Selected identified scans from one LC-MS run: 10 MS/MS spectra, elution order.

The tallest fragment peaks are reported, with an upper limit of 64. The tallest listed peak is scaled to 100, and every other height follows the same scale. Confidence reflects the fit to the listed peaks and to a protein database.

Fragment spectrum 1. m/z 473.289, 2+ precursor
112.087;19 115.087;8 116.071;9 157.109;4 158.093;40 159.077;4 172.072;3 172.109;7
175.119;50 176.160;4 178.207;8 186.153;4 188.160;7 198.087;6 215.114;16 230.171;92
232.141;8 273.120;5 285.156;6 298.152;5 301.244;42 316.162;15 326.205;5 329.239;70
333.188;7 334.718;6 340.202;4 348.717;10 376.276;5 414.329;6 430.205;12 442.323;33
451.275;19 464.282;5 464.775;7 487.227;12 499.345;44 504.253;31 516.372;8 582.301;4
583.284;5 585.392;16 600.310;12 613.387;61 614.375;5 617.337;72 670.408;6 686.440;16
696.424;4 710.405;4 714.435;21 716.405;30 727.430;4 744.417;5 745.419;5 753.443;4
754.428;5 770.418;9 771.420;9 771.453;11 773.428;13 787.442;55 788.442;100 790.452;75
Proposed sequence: [TMT6plex]-VIGNTGR
P(correct): 99%
Molecular formula: C37[13C]4H73N12[15N]O12; Taxon: Felis catus
Peak annotations:
112.087 imm. R-NH3
157.109 y1-H2O
158.093 y1-NH3
159.077 internal-TG
172.072 internal-GN
175.119 y1
215.114 y2-NH3
230.171 intact tag
232.141 y2
273.120 internal-GNT
285.156 internal-IGN
301.244 a1
316.162 y3-NH3
329.239 b1
333.188 y3
414.329 a2
430.205 y4-NH3
442.323 b2
464.282 parent-H2O++
464.775 parent-NH3++
487.227 y5-NH3
499.345 b3
504.253 y5
585.392 a4
600.310 y6-NH3
613.387 b4
617.337 y6
686.440 a5
696.424 b5-H2O
714.435 b5
753.443 b6-H2O
754.428 b6-NH3
771.453 b6

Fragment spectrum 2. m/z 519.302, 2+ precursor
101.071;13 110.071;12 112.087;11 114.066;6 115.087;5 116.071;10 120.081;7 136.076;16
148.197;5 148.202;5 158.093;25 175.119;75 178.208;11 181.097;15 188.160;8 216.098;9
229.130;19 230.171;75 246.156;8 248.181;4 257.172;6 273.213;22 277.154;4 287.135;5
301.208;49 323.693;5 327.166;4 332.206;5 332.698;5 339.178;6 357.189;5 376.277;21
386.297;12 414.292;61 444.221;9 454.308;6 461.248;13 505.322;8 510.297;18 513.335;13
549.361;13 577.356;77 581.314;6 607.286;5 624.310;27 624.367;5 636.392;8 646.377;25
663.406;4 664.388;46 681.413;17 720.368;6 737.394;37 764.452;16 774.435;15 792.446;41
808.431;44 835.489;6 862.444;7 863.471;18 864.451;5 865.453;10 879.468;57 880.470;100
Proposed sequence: [TMT6plex]-ALYSQAR
P(correct): 99%
Molecular formula: C43[13C]4H77N12[15N]O13; Taxon: Felis catus
Peak annotations:
101.071 imm. Q
112.087 imm. R-NH3
136.076 imm. Y
158.093 y1-NH3
175.119 y1
216.098 internal-SQ
229.130 y2-NH3
230.171 intact tag
246.156 y2
273.213 a1
277.154 internal-LY
287.135 internal-SQA
301.208 b1
357.189 y3-NH3
386.297 a2
414.292 b2
444.221 y4-NH3
461.248 y4
510.297 parent-H2O++
549.361 a3
577.356 b3
607.286 y5-NH3
624.310 y5
636.392 a4
646.377 b4-H2O
664.388 b4
720.368 y6-NH3
737.394 y6
764.452 a5
774.435 b5-H2O
792.446 b5

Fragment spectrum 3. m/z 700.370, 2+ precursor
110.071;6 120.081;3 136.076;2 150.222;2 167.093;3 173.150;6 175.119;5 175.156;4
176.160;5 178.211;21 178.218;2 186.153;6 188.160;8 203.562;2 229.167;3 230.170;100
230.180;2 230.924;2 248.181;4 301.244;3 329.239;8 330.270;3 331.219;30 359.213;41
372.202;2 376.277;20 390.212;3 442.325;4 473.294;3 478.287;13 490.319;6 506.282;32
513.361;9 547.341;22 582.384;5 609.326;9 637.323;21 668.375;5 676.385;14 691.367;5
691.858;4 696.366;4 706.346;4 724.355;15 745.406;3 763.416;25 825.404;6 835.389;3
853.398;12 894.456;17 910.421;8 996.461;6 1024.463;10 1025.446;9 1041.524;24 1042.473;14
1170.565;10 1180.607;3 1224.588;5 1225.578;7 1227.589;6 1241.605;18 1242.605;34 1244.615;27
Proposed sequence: [TMT6plex]-EFMSEGNK[TMT6plex]
P(correct): 99%
Molecular formula: C55[13C]8H100N12[15N]2O19S; Taxon: Felis catus
Peak annotations:
120.081 imm. F
230.170 intact tag
331.219 a1
359.213 b1
376.277 y1
473.294 y2-NH3
478.287 a2
490.319 y2
506.282 b2
547.341 y3
609.326 a3
637.323 b3
676.385 y4
691.367 parent-H2O++
691.858 parent-NH3++
706.346 b4-H2O
724.355 b4
745.406 y5-H2O
763.416 y5
825.404 a5
835.389 b5-H2O
853.398 b5
894.456 y6
910.421 b6
996.461 a7
1024.463 b7
1041.524 y7

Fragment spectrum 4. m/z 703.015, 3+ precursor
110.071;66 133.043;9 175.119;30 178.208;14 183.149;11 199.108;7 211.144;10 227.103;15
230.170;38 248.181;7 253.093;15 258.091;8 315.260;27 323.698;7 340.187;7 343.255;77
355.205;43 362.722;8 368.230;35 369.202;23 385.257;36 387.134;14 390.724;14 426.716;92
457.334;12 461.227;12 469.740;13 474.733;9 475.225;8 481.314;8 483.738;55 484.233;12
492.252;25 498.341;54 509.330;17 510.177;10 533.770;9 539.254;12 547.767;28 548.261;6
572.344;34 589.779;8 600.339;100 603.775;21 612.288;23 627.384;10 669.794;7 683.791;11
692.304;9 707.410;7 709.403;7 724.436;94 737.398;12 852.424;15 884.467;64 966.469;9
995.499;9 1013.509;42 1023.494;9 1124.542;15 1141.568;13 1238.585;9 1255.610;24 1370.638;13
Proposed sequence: [TMT6plex]-LPC[Carbamidomethyl]HDNQEC[Carbamidomethyl]PELPLR
P(correct): 99%
Molecular formula: C86[13C]4H144N25[15N]O28S2; Taxon: Felis catus
Peak annotations:
110.071 imm. H
133.043 imm. C(cam)
175.119 y1
183.149 internal-LP-CO
199.108 internal-PE-CO
211.144 internal-LP
227.103 internal-PE
230.170 intact tag
253.093 internal-HD
258.091 internal-PC[Carbamidomethyl]
315.260 a1
340.187 internal-PEL
343.255 b1
362.722 y6++
368.230 y3-NH3
369.202 b4++
385.257 y3
387.134 internal-EC[Carbamidomethyl]P
426.716 b5++
474.733 b6-H2O++
475.225 b6-NH3++
481.314 y4-NH3
483.738 b6++
498.341 y4
510.177 internal-PC[Carbamidomethyl]HD
539.254 b7-NH3++
547.767 b7++
572.344 a3
600.339 b3
603.775 b8-NH3++
612.288 b8++
627.384 y5
683.791 b9-NH3++
692.304 b9++
707.410 y6-NH3
709.403 a4
724.436 y6
737.398 b4
852.424 b5
884.467 y7
966.469 b6
995.499 y8-H2O
1013.509 y8
1124.542 y9-NH3
1141.568 y9
1238.585 y10-NH3
1255.610 y10
1370.638 y11

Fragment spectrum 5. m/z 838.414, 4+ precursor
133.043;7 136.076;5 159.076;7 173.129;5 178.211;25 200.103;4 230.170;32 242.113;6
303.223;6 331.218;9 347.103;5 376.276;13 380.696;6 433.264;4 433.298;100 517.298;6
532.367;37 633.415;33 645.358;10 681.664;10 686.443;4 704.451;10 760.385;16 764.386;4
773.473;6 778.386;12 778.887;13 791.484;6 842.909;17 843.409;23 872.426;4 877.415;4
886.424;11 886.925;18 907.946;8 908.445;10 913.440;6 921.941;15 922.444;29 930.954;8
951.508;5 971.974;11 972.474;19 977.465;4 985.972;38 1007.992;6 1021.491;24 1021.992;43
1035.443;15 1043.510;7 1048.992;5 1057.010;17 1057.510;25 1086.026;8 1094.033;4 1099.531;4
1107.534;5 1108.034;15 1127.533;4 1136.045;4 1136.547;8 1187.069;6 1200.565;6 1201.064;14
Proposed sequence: [TMT6plex]-TWQDC[Carbamidomethyl]DYK[TMT6plex]ESAQAATGEC[Carbamidomethyl]SATVGK[TMT6plex]
P(correct): 99%
Molecular formula: C133[13C]12H227N34[15N]3O49S2; Taxon: Felis catus
Peak annotations:
133.043 imm. C(cam)
136.076 imm. Y
159.076 internal-SA
200.103 internal-AQ
230.170 intact tag
303.223 a1
331.218 b1
347.103 internal-GEC[Carbamidomethyl]
376.276 y1
433.298 y2
517.298 b2
532.367 y3
633.415 y4
645.358 b3
686.443 y5-H2O
704.451 y5
760.385 b4
773.473 y6-H2O
778.386 b8++
778.887 b8++ isotope
791.484 y6
842.909 b9++
843.409 b9++ isotope
877.415 b10-H2O++
886.424 b10++
886.925 b10++ isotope
921.941 b11++
922.444 b11++ isotope
951.508 y7
977.465 b12-NH3++
985.972 b12++
1021.491 b13++
1021.992 b13++ isotope
1035.443 b6
1057.010 b14++
1057.510 b14++ isotope
1107.534 b15++
1127.533 b16-NH3++
1136.045 b16++
1136.547 b16++ isotope
1200.565 b17++
1201.064 b17++ isotope

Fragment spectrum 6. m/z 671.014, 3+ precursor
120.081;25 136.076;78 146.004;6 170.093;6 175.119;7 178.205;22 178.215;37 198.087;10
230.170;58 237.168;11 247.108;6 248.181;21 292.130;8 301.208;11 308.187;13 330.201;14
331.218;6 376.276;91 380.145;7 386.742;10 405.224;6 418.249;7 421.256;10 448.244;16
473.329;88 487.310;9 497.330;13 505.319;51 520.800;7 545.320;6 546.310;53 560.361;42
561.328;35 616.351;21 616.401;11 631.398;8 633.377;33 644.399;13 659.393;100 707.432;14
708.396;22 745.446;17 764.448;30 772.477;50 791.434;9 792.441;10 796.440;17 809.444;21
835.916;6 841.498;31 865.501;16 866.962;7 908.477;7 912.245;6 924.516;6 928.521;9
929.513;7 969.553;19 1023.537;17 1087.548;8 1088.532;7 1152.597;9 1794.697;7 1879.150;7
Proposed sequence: [TMT6plex]-AM[Oxidation]LFTYDQYQEK[TMT6plex]
P(correct): 99%
Molecular formula: C86[13C]8H141N17[15N]2O27S
Peak annotations:
120.081 imm. F
136.076 imm. Y
230.170 intact tag
301.208 b1
308.187 y3-H2O++
376.276 y1
380.145 internal-TYD
448.244 b2
487.310 y2-H2O
497.330 b3-CH4SO
505.319 y2
561.328 b3
616.351 y3-NH3
633.377 y3
644.399 b4-CH4SO
708.396 b4
745.446 b5-CH4SO
791.434 b5-H2O
796.440 y4
809.444 b5
1023.537 b7-CH4SO

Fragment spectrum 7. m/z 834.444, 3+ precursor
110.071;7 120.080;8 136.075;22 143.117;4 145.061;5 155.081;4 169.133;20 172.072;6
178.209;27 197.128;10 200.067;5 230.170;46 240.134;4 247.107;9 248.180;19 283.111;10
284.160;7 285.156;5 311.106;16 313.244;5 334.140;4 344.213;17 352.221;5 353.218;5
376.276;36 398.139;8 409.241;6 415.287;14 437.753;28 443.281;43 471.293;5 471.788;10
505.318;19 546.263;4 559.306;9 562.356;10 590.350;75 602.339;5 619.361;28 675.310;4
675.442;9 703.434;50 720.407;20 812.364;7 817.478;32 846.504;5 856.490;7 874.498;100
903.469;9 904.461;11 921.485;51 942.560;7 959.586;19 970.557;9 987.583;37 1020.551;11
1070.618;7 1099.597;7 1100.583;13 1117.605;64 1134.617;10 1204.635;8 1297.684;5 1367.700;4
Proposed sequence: [TMT6plex]-NVFINGIM[Oxidation]YSPVSNTNEK[TMT6plex]
P(correct): 99%
Molecular formula: C105[13C]8H179N25[15N]2O34S; Taxon: Felis catus
Peak annotations:
120.080 imm. F
136.075 imm. Y
169.133 internal-PV-CO
172.072 internal-NG
197.128 internal-PV
230.170 intact tag
283.111 internal-M[Oxidation]Y-CO
284.160 internal-SPV
285.156 internal-ING
311.106 internal-M[Oxidation]Y
344.213 b1
376.276 y1
398.139 internal-M[Oxidation]YS
415.287 a2
443.281 b2
505.318 y2
559.306 y8++
562.356 a3
590.350 b3
602.339 y3-NH3
619.361 y3
675.442 a4
703.434 b4
720.407 y4
817.478 b5
846.504 a6
856.490 b6-H2O
874.498 b6
903.469 y6-H2O
904.461 y6-NH3
921.485 y6
959.586 a7
970.557 b7-NH3
987.583 b7
1020.551 y7
1070.618 b8-CH4SO
1099.597 y8-H2O
1100.583 y8-NH3
1117.605 y8
1134.617 b8
1204.635 y9
1297.684 b9
1367.700 y10

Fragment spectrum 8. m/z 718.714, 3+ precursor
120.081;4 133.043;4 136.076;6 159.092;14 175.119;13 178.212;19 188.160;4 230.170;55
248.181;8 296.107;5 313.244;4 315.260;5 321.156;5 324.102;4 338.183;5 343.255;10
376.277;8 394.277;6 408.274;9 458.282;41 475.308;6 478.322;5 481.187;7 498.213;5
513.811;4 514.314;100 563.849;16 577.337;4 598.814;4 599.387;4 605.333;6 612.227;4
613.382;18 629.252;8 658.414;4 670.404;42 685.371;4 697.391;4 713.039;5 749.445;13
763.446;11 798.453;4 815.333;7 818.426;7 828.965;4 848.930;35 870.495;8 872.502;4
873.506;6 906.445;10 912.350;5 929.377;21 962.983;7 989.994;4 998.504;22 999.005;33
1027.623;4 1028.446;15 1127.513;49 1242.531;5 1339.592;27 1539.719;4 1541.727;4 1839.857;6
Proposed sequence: [TMT6plex]-LDK[TMT6plex]PDVVNWMC[Carbamidomethyl]YR
P(correct): 99%
Molecular formula: C91[13C]8H154N22[15N]2O25S2; Taxon: Felis catus
Peak annotations:
133.043 imm. C(cam)
136.076 imm. Y
159.092 imm. W
175.119 y1
230.170 intact tag
296.107 internal-C[Carbamidomethyl]Y-CO
315.260 a1
321.156 y2-NH3
324.102 internal-C[Carbamidomethyl]Y
338.183 y2
343.255 b1
408.274 b3++
458.282 b2
481.187 y3-NH3
498.213 y3
514.314 b5++
563.849 b6++
612.227 y4-NH3
613.382 b7++
629.252 y4
670.404 b8++
685.371 internal-DK[TMT6plex]PD
713.039 parent-NH3+++
763.446 b9++
815.333 y5
828.965 b10++
848.930 y11++
906.445 y12++
912.350 y6-NH3
929.377 y6
1027.623 b5
1028.446 y7
1127.513 y8
1242.531 y9
1339.592 y10

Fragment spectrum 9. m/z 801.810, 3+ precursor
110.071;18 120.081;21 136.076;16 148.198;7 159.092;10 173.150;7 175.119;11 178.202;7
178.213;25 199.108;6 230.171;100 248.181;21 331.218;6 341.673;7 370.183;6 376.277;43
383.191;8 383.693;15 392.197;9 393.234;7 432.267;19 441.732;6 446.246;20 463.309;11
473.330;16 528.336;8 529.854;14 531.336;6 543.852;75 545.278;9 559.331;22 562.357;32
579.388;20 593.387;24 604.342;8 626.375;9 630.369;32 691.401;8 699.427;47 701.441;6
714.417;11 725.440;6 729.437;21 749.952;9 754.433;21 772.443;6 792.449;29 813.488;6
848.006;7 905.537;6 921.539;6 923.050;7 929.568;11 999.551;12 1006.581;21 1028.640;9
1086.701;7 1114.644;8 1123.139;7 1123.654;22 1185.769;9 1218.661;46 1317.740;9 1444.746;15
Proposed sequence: [TMT6plex]-SELAVK[TMT6plex]VPDTITEWK[TMT6plex]
P(correct): 99%
Molecular formula: C102[13C]12H186N21[15N]3O31; Taxon: Felis catus
Peak annotations:
159.092 imm. W
230.171 intact tag
376.277 y1
446.246 b2
531.336 a3
543.852 b6++
559.331 b3
562.357 y2
593.387 b7++
630.369 b4
691.401 y3
699.427 b9++
701.441 a5
729.437 b5
749.952 b10++
792.449 y4
848.006 b12-H2O++
905.537 y5
921.539 b13++
923.050 y12++
1006.581 y6
1086.701 b6
1185.769 b7
1218.661 y8
1317.740 y9

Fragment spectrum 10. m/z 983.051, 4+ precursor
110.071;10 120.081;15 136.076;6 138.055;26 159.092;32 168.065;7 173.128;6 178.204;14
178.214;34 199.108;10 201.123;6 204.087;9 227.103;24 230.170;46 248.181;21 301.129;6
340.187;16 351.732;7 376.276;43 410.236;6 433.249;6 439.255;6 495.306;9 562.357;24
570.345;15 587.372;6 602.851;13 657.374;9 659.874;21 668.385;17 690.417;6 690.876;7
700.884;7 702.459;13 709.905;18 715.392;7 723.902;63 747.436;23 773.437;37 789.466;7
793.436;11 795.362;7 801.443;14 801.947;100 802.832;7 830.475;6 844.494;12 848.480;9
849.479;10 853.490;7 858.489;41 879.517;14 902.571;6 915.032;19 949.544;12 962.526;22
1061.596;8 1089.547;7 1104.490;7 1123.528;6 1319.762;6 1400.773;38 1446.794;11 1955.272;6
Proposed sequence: [TMT6plex]-K[TMT6plex]DSLSSQNQVGILSLSWNIPELVNTGQWK[TMT6plex]
P(correct): 99%
Molecular formula: C168[13C]12H289N42[15N]3O52; Taxon: Felis catus
Peak annotations:
159.092 imm. W
173.128 internal-SL-CO
199.108 internal-PE-CO
201.123 internal-SL
227.103 internal-PE
230.170 intact tag
301.129 internal-WN
340.187 internal-IPE
351.732 b2++
376.276 y1
439.255 internal-PELV
495.306 b5++
562.357 y2
602.851 b7++
659.874 b8++
690.417 y3
700.884 y10++
702.459 b2
715.392 b9-NH3++
723.902 b9++
747.436 y4
773.437 b10++
793.436 b11-NH3++
801.947 b11++
830.475 y5-H2O
848.480 y5
849.479 b12-H2O++
858.489 b12++
902.571 b4
915.032 b13++
949.544 b14-H2O++
962.526 y6
1061.596 y7
1400.773 y10
1446.794 b9

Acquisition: Material from Felis catus was analysed. Protein cleavage by trypsin. MS/MS acquired on Orbitrap Fusion Lumos.